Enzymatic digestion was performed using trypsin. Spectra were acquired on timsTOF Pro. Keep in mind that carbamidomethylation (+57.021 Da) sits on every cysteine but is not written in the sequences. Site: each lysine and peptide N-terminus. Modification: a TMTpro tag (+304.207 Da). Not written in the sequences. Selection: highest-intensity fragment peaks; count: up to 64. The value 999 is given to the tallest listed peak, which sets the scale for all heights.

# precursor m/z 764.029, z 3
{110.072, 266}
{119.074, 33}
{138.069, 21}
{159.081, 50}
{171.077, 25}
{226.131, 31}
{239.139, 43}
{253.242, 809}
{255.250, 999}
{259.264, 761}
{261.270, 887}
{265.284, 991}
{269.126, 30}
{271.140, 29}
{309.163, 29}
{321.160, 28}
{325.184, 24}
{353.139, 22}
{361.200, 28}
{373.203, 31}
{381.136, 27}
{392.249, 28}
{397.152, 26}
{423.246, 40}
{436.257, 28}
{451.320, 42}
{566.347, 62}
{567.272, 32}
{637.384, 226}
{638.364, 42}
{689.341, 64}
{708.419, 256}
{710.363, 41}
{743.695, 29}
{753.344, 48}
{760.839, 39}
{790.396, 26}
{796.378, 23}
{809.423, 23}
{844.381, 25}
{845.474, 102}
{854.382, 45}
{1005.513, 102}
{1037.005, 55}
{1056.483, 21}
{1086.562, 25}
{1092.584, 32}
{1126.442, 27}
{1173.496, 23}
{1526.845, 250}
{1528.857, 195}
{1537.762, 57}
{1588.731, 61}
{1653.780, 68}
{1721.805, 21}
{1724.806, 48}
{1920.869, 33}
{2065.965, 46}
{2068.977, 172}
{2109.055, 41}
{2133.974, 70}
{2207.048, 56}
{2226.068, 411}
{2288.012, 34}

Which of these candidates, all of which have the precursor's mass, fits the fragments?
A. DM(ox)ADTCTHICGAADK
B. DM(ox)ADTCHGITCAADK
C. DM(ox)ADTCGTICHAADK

Best fit: C

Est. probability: 99%
Fragment assignments: y1 = 451.320 | y2 = 566.347 | y3 = 637.384 | y4 = 708.419 | y5 = 845.474 | y5++ = 423.246 | y6 = 1005.513 | y11 = 1537.762 | b2 = 567.272 | b4 = 753.344 | b5 = 854.382 | b4-CH4SO = 689.341 | b5-CH4SO = 790.396 | a1 = 392.249 | Imm-H = 110.072